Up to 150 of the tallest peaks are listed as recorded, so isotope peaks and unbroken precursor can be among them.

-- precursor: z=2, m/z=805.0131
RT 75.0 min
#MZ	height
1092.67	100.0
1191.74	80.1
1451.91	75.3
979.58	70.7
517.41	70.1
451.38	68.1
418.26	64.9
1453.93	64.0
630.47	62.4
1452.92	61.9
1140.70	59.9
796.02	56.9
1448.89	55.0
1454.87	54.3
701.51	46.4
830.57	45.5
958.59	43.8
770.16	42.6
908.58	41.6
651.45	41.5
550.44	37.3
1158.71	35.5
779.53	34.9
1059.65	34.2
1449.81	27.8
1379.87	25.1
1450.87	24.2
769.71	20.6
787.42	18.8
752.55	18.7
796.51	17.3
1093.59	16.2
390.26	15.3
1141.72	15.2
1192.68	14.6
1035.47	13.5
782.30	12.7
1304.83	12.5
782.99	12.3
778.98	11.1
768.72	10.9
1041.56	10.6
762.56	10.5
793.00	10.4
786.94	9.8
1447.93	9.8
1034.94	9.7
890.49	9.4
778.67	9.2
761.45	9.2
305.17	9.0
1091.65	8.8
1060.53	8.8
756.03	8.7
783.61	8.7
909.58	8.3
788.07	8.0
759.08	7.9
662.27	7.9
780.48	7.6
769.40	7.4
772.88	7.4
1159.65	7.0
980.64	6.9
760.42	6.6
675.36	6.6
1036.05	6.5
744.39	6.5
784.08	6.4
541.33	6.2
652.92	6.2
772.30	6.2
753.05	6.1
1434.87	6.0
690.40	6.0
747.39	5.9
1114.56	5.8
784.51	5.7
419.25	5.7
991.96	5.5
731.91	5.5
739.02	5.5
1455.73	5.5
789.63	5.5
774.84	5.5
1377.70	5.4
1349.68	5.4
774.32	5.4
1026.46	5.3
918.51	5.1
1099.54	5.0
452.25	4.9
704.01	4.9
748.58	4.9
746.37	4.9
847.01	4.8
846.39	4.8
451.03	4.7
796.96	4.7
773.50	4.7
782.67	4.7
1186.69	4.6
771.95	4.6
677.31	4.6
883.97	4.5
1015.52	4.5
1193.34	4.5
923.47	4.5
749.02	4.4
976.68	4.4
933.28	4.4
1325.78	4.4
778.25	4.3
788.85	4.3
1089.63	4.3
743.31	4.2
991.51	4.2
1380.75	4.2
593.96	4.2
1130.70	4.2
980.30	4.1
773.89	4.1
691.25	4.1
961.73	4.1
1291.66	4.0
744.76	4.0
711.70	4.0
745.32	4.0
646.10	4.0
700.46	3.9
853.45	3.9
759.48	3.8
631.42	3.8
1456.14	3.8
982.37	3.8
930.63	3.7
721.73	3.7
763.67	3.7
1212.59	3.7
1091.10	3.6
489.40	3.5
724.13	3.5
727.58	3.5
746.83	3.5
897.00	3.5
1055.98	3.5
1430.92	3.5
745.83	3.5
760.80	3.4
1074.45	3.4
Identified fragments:
* 451.38 = y1
* 550.44 = y2
* 651.45 = y3
* 779.53 = y4
* 908.58 = y5
* 979.58 = y6
* 1092.67 = y7
* 1191.74 = y8
* 418.26 = b1
* 517.41 = b2
* 630.47 = b3
* 701.51 = b4
* 830.57 = b5
* 958.59 = b6
* 1059.65 = b7
* 1158.71 = b8
* 761.45 = y4-18
* 762.56 = y4-17
* 890.49 = y5-18
* 1041.56 = b7-18
* 1140.70 = b8-18
* 489.40 = a2
* 930.63 = a6
* 390.26 = a1 or y4^2
* 796.02 = p-18^2
* 419.25 = b1 M+1
* 452.25 = y1 M+1
* 631.42 = b3 M+1
* 763.67 = y4-17 M+1
* 780.48 = y4 M+1
* 909.58 = y5 M+1
* 1060.53 = b7 M+1
* 1093.59 = y7 M+1
* 1159.65 = b8 M+1
* 1192.68 = y8 M+1
Sequence: [+304.2071]-LVLAEQTVK[+304.2071], probability 0.99
Modifications: a TMTpro tag on the N-terminus and a TMTpro tag on K9 | Monoisotopic mass: 1608.0107 Da | Share of listed intensity explained: 51% | Organism: Streptomyces formicae | Measured neutral mass: 1608.012 Da

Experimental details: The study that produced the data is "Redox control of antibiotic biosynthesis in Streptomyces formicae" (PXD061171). Sample: Streptomyces formicae. Conditions of this sample: material: whole-cell biomass; medium: SFM agar; time: 5 days growth. The proteins had been digested by trypsin. Mass spectrometer: Orbitrap Eclipse. Fragmentation method: CID. Fragments were measured at unit resolution, so match them within 0.5 m/z.